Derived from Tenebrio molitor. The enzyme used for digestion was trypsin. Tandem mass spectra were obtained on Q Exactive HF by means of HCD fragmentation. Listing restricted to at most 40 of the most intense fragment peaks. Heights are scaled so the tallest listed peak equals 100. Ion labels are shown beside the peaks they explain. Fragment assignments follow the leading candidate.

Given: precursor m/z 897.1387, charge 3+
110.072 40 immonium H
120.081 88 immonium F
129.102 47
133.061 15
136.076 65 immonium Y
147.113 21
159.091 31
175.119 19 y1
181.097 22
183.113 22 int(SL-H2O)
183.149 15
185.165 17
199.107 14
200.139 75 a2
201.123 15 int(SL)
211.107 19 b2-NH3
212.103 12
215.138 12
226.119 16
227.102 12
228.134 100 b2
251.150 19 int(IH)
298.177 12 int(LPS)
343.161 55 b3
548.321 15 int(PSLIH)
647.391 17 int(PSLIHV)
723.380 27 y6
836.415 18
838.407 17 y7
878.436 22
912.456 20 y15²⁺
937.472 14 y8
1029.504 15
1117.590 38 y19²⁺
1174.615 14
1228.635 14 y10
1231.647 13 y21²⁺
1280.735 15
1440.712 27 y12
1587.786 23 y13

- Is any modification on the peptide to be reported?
  None to report.

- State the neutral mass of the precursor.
  Mass (neutral) 2688.394 Da, computed as (m/z − 1.00728) × 3.

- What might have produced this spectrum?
    NLDLPSLIHVFPDKYVDSQVFSR, 0.99

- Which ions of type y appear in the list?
  y1, y6, y7, y8, y10, y12, y13, y15, y19 and y21.

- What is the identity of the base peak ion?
  m/z: 228.134 | Ion: b2 | Description: the first 2 residues (NL), charge 1+

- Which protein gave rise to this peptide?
  C2H2-type domain-containing protein (GEV33_014143, A0A8J6H666), residues 286 to 308.